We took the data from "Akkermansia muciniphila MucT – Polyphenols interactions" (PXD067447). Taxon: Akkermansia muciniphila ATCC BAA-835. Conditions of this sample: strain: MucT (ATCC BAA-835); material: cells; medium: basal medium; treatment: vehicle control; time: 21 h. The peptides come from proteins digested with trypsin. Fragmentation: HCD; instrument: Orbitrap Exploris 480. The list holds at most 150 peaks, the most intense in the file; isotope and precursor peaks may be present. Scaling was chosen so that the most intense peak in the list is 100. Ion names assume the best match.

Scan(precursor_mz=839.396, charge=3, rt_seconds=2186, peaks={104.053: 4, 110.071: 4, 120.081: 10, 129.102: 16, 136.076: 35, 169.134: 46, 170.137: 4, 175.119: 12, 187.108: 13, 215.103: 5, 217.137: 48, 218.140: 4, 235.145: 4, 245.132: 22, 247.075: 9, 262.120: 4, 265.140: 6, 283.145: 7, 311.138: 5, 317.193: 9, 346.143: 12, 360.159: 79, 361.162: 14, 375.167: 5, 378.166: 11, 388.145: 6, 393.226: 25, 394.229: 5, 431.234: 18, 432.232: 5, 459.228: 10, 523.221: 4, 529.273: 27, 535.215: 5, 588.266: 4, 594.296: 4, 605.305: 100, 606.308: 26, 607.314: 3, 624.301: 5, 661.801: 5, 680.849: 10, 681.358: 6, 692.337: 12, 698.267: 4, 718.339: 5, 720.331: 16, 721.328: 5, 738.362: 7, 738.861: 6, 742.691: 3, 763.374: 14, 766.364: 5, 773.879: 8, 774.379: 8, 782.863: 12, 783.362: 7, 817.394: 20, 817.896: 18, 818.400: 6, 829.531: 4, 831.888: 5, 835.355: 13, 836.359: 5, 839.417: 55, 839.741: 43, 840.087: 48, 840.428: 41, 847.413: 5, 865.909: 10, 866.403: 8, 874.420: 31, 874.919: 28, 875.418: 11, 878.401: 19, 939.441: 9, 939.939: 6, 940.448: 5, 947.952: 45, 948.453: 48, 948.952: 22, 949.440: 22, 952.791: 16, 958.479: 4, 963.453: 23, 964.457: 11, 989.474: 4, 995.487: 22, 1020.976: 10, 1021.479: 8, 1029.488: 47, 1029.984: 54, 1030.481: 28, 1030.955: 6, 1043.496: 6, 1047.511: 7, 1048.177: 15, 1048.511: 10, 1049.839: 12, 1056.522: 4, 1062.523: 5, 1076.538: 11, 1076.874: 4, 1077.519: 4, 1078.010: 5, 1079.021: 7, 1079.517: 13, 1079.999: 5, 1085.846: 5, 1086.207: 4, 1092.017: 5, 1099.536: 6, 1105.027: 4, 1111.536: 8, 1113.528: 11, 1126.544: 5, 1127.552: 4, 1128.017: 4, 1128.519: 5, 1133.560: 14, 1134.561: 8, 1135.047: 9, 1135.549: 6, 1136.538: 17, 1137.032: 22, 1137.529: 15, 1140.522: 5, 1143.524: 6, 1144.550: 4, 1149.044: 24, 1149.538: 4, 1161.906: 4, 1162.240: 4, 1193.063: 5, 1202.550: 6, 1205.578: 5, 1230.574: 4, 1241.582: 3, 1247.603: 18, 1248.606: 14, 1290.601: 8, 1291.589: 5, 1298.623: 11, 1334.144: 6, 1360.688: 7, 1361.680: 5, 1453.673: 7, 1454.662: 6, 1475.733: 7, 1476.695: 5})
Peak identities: 175.119: y1 | 393.226: y3 | 605.305: y5 | 720.331: y6 | 835.355: y7 | 963.453: y8 | 1076.538: y9 | 1133.560: y10 | 1247.603: y11 | 624.301: y11++ | 1360.688: y12 | 680.849: y12++ | 738.362: y13++ | 773.879: y14++ | 817.394: y15++ | 874.420: y16++ | 947.952: y17++ | 1029.488: y18++ | 1079.021: y19++ | 1136.538: y20++ | 245.132: b2 | 360.159: b3 | 459.228: b4 | 1230.574: y11-NH3 | 865.909: y16-NH3++ | 939.441: y17-NH3++ | 1020.976: y18-NH3++ | 1128.017: y20-NH3++ | 217.137: a2 | 431.234: a4 | 187.108: int. DV-CO | 215.103: int. DV | 247.075: int. MD | 262.120: int. FN | 283.145: int. YF-CO | 311.138: int. YF | 346.143: int. MDV | 378.166: int. DVY | 388.145: int. NSAD | 104.053: Imm-M | 120.081: Imm-F | 136.076: Imm-Y | 218.140: a2 M+1 | 361.162: b3 M+1 | 394.229: y3 M+1 | 606.308: y5 M+1 | 607.314: y5 M+2 | 721.328: y6 M+1 | 738.861: y13++ M+1 | 774.379: y14++ M+1 | 817.896: y15++ M+1 | 818.400: y15++ M+2 | 836.359: y7 M+1 | 866.403: y16-NH3++ M+1 | 874.919: y16++ M+1 | 875.418: y16++ M+2 | 939.939: y17-NH3++ M+1 | 940.448: y17-NH3++ M+2 | 948.453: y17++ M+1 | 948.952: y17++ M+2 | 964.457: y8 M+1 | 1021.479: y18-NH3++ M+1 | 1029.984: y18++ M+1 | 1030.481: y18++ M+2 | 1079.517: y19++ M+1 | 1128.519: y20-NH3++ M+1 | 1134.561: y10 M+1 | 1137.032: y20++ M+1 | 1137.529: y20++ M+2 | 1248.606: y11 M+1 | 1361.680: y12 M+1
Proposed sequence: LMDVYFNSADINGIKDDPDFAR - high, 99%
PTMs: none
Formula: C111H166N28O37S
Calculated monoisotopic mass: 2515.1689 Da
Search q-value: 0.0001
Source protein: Peptidase M16 domain protein (Amuc_0576, B2UPD6)
Position in protein: 1298-1319
Species: Akkermansia muciniphila
Neutral mass: 2515.166 Da